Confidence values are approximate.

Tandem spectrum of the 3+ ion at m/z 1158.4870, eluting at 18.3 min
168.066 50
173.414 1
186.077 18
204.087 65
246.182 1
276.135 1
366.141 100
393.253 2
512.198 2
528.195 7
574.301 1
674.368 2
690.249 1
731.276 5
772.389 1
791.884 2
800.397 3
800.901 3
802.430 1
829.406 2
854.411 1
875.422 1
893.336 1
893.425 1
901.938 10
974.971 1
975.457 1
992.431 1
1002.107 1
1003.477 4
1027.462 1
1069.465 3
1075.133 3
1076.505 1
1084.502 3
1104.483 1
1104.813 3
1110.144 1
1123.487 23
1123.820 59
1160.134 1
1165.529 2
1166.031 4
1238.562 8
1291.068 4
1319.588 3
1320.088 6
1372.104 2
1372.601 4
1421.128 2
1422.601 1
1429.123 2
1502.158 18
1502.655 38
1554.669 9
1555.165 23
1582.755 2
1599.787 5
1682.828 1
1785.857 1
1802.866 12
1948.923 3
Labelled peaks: none
Match: no peptide assigned

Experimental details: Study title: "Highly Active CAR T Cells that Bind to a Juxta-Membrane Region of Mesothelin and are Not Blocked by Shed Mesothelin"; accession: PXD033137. The material is from Homo sapiens. Recorded for this sample: extract: anti-MSLN affinity-purified shed MSLN, trypsin digest; fraction: fraction 2. Digestion enzyme: trypsin. Instrument | Orbitrap Fusion.